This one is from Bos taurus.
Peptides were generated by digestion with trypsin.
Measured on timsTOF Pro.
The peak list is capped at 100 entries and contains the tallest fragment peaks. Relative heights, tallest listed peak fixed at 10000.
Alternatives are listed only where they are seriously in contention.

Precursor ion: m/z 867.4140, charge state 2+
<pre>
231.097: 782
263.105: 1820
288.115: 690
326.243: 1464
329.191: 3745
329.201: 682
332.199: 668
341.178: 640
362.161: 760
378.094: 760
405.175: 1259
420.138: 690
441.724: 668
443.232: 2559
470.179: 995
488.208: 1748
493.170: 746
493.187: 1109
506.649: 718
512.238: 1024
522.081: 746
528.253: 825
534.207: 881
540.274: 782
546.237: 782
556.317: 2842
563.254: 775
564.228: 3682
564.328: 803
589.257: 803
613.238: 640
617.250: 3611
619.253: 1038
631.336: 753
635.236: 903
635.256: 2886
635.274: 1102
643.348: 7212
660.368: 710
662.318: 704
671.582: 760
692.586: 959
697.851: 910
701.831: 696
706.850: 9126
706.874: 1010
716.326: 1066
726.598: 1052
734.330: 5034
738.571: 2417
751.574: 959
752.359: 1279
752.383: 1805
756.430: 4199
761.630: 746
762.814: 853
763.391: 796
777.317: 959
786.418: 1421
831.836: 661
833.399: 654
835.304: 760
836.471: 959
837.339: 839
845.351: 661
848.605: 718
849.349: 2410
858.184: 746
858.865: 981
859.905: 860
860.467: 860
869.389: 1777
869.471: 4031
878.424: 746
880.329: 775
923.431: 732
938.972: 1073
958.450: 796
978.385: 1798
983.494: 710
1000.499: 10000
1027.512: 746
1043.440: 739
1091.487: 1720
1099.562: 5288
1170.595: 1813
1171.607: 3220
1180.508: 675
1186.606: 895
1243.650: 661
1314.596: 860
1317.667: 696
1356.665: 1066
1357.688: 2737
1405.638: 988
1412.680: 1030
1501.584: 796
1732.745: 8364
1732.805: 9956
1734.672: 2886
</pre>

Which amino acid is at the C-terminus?
That is arginine (R).

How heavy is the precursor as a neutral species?
Mass (neutral) 1732.813 Da, computed as (m/z − 1.00728) × 2.

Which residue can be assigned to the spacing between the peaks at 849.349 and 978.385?
Gap 129.036: glutamate (E), residue mass 129.043.

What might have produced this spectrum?
TEFDAAVDELSLNPGR
P(correct): 99%

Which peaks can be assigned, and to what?
1000.499: y9, 643.348: y6, 1099.562: y10, 734.330: b7, 756.430: y7, 329.191: y3, 564.228: b5, 617.250: b6-H2O, 556.317: y5, 443.232: y4, 849.349: b8, 1170.595: y11, 752.383: y14(2+), 978.385: b9, 1091.487: b10, 405.175: FDAA internal, 493.187: b4, 635.274: b6, 716.326: b7-H2O, 1356.665: y13, 1405.638: b13, 231.097: b2

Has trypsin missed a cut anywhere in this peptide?
Zero.

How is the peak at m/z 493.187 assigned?
The signal at m/z 493.187 corresponds to b4, namely the first 4 residues (TEFD), charge 1+.